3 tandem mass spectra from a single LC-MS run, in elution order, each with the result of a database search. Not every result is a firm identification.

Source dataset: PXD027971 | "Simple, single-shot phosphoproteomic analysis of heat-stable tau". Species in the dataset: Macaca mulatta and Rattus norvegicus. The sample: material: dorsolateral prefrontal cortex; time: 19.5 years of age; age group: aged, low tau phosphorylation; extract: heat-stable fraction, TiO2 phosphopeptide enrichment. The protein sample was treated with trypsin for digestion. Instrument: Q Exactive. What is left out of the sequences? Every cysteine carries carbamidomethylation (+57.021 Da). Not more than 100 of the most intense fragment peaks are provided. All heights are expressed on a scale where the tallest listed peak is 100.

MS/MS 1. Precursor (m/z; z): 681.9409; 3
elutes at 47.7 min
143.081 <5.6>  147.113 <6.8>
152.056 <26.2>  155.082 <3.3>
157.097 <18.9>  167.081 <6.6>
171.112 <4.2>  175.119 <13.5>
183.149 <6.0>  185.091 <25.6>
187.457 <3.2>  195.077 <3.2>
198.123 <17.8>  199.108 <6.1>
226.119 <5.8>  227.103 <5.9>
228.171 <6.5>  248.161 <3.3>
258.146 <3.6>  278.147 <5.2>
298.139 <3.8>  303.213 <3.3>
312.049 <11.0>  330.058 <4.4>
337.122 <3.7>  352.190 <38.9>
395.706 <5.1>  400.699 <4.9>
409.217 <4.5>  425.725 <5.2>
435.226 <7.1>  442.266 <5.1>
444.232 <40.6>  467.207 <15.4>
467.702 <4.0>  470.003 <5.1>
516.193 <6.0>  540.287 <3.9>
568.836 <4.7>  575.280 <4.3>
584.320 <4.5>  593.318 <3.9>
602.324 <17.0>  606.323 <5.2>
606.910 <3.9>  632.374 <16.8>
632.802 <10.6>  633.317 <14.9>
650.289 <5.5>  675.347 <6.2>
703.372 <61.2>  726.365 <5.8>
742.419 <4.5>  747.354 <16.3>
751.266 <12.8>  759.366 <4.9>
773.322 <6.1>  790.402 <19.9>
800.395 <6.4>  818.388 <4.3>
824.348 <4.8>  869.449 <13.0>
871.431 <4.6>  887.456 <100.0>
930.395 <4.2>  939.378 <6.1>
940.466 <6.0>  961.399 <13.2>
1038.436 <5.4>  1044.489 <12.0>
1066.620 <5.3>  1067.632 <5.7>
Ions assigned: 147.113 is y1 +K; 303.213 is y2 +R; 606.323 is y5 +TSD; 703.372 is y6 +P; 352.190 is y6(2+); 790.402 is y7 +S; 395.706 is y7(2+); 887.456 is y8 +P; 444.232 is y8(2+); 632.802 is y11(2+) +S[Phospho]PI; 869.449 is y8-H2O; 435.226 is y8-H2O(2+); 157.097 is internal PS-CO; 167.081 is internal PS-H2O; 171.112 is internal PT-CO; 185.091 is internal PS; 199.108 is internal PT; 258.146 is internal KE
Peptide call: T[Phospho]SSKES[Phospho]S[Phospho]PIPSPTSDRK - 0.20; alternatively T[Phospho]S[Phospho]SKESS[Phospho]PIPSPTSDRK - 0.15; alternatively T[Phospho]SS[Phospho]KESS[Phospho]PIPSPTSDRK - 0.15; alternatively TS[Phospho]SKES[Phospho]S[Phospho]PIPSPTSDRK - 0.15
Positional isomers that this scan does not fully resolve.

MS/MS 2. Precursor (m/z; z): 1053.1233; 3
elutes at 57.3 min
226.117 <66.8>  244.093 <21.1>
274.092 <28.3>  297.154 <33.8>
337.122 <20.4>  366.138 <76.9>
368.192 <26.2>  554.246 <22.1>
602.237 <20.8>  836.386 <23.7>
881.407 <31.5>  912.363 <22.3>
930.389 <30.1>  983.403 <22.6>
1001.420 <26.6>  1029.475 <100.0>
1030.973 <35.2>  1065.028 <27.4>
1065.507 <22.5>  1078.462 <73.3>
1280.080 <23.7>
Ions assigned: 1078.462 is y21(2+); 244.093 is b3 +GEG; 602.237 is b7; 930.389 is b10 +EQA; 1001.420 is b11 +A; 881.407 is y18-H3PO4(2+); 1029.475 is y21-H3PO4(2+); 912.363 is b10-H2O; 983.403 is b11-H2O; 226.117 is internal PQ; 368.192 is internal QAAP
Peptide call: GEGDAATEQAAPQAPASSEEKAGSAETES[Phospho]ATK selected as M+1 - 0.15; alternatively GEGDAATEQAAPQAPASS[Phospho]EEKAGSAETESATK selected as M+1 - 0.10; alternatively GEGDAATEQAAPQAPAS[Phospho]SEEKAGSAETESATK selected as M+1 - 0.10; alternatively GEGDAATEQAAPQAPASSEEKAGS[Phospho]AETESATK selected as M+1 - 0.10
Positional isomers that this scan does not fully resolve.

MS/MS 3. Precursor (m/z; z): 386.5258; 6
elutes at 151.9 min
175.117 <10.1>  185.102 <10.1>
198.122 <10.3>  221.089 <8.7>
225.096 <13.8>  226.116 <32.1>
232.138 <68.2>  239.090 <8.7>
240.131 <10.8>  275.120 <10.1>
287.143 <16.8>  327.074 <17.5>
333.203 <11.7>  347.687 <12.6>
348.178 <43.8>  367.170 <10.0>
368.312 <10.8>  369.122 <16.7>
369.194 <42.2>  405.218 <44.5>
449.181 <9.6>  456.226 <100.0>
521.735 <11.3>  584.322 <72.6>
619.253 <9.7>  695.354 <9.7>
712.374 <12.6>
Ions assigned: 175.117 is y1 +R; 232.138 is y2 +G; 369.194 is y3 +H; 185.102 is y3(2+); 456.226 is y4 +S; 584.322 is y5 +K; 712.374 is y6 +Q; 405.218 is y7(2+) +P; 239.090 is b4(2+); 619.253 is b6 +AA; 695.354 is y6-NH3; 347.687 is y6-H2O(2+); 348.178 is y6-NH3(2+); 198.122 is internal PQ-CO; 221.089 is internal YG; 225.096 is internal SH; 226.116 is internal PQ; 275.120 is internal HH
Peptide call: DSHHAARTAHYGSLPQKSHGR selected as M+1 - 0.90
Mods: none
Elemental formula: C97H149N37O30